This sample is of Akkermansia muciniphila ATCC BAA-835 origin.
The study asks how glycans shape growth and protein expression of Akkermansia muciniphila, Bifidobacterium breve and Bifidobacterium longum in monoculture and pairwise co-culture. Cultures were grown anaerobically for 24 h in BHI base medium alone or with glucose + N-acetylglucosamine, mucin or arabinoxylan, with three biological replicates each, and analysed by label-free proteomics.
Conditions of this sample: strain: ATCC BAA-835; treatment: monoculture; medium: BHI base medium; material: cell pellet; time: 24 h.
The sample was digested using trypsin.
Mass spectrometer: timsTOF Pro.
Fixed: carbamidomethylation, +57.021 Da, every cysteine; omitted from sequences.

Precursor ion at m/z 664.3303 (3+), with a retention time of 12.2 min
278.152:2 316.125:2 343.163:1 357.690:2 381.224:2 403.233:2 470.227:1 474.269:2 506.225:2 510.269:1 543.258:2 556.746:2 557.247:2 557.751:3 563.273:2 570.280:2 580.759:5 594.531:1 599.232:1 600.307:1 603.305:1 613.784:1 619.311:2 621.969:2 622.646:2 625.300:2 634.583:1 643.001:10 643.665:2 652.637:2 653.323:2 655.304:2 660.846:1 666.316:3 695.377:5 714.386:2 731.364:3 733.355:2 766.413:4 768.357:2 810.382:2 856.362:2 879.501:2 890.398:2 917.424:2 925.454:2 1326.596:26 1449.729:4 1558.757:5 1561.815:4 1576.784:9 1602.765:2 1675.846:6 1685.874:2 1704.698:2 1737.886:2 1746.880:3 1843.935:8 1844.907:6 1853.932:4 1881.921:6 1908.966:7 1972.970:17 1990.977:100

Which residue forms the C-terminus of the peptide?
Residue: lysine (K).

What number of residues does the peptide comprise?
The peptide is 18 residues long.

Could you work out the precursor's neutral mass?
Result 1989.969 Da; calc: (m/z − 1.00728) × 3.

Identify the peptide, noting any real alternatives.
1. M[Oxidation]PAVQEMAHTLAGKEPHK	high, 99%

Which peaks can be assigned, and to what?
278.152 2 unknown
316.125 2 unknown
343.163 1 unknown
357.690 2 unknown
381.224 2 y3
403.233 2 unknown
470.227 1 unknown
474.269 2 unknown
506.225 2 b9++
510.269 1 y4
543.258 2 b5
556.746 2 b10++
557.247 2 b10++ 13C
557.751 3 b10++ 13C2
563.273 2 unknown
570.280 2 unknown
580.759 5 unknown
594.531 1 unknown
599.232 1 unknown
600.307 1 unknown
603.305 1 unknown
613.784 1 unknown
619.311 2 unknown
621.969 2 unknown
622.646 2 unknown
625.300 2 unknown
634.583 1 unknown
643.001 10 precursor-CH4SO+++
643.665 2 unknown
652.637 2 unknown
653.323 2 unknown
655.304 2 unknown
660.846 1 unknown
666.316 3 unknown
695.377 5 y6
714.386 2 unknown
731.364 3 unknown
733.355 2 unknown
766.413 4 y7
768.357 2 unknown
810.382 2 b8-CH4SO
856.362 2 b8-H2O
879.501 2 y8
890.398 2 unknown
917.424 2 unknown
925.454 2 unknown
1326.596 26 unknown
1449.729 4 unknown
1558.757 5 y14-H2O
1561.815 4 unknown
1576.784 9 y14
1602.765 2 unknown
1675.846 6 y15
1685.874 2 unknown
1704.698 2 unknown
1737.886 2 unknown
1746.880 3 y16
1843.935 8 y17
1844.907 6 b17
1853.932 4 unknown
1881.921 6 unknown
1908.966 7 unknown
1972.970 17 unknown
1990.977 100 precursor

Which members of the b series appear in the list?
b5, b9, b10 and b17.